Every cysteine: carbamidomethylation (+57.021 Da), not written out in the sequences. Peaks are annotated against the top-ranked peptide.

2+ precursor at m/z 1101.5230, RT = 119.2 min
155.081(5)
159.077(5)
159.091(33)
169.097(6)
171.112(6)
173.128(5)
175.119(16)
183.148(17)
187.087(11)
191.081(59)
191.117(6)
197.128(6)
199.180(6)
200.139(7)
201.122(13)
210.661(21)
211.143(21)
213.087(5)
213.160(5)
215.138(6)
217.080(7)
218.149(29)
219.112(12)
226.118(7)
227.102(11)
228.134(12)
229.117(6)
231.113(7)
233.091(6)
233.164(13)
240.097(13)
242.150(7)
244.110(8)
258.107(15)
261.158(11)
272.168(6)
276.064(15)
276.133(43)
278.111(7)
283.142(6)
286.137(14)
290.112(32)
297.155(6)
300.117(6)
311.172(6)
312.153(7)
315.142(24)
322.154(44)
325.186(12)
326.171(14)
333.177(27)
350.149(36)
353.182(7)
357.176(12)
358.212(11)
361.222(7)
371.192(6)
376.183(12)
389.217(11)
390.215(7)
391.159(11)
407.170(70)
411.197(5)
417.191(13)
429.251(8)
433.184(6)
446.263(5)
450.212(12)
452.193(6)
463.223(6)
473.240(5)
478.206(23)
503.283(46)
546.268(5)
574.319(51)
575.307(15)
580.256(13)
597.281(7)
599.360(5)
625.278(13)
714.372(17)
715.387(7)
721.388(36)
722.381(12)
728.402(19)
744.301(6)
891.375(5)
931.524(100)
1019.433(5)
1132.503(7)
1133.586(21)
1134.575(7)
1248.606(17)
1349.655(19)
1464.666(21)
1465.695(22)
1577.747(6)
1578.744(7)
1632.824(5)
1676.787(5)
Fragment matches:
159.091 → immonium W
171.112 → GI internal
183.148 → PL-CO internal
191.117 → AF-CO internal
200.139 → y2-H2O
201.122 → y2-NH3
211.143 → PL internal
213.087 → DP internal
217.080 → DT internal
218.149 → y2
219.112 → AF internal
229.117 → LD internal
233.164 → FL-CO internal
242.150 → AGI internal
244.110 → WG internal
261.158 → FL internal
276.133 → GAF internal
286.137 → GID internal
300.117 → SDP internal
315.142 → WGA internal
322.154 → a2
326.171 → DPL internal
333.177 → y3
350.149 → b2
357.176 → AGID internal
358.212 → PLF internal
389.217 → GAFL internal
407.170 → b3
429.251 → PLFA internal
446.263 → y4
450.212 → a4
473.240 → DPLF internal
478.206 → b4
503.283 → y5
574.319 → y6
597.281 → a5
625.278 → b5
721.388 → y7
931.524 → y9
1133.586 → y11
1248.606 → y12
1349.655 → y13
1464.666 → y14
Call: YWGAFLDTDSDPLFAGIDAK
Posterior probability: 99%
Other contenders: none
Mods: none
Precursor neutral mass: 2201.031 Da
Order not shown by the fragments: Y1-W2, S10-D11, P12-L13, A19-K20

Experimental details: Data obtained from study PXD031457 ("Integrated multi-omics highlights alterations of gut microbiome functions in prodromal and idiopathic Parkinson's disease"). Multi-omics study (metagenomics, metatranscriptomics, metabolomics and metaproteomics) of fecal microbiomes from people with Parkinson's disease, people with idiopathic REM sleep behaviour disorder (a prodrome of Parkinson's disease) and healthy controls. These runs are label-free metaproteomics of stool samples, aimed at functional differences of the gut microbiome between the groups. Cleavage enzyme: trypsin. Spectra were acquired on Q Exactive HF.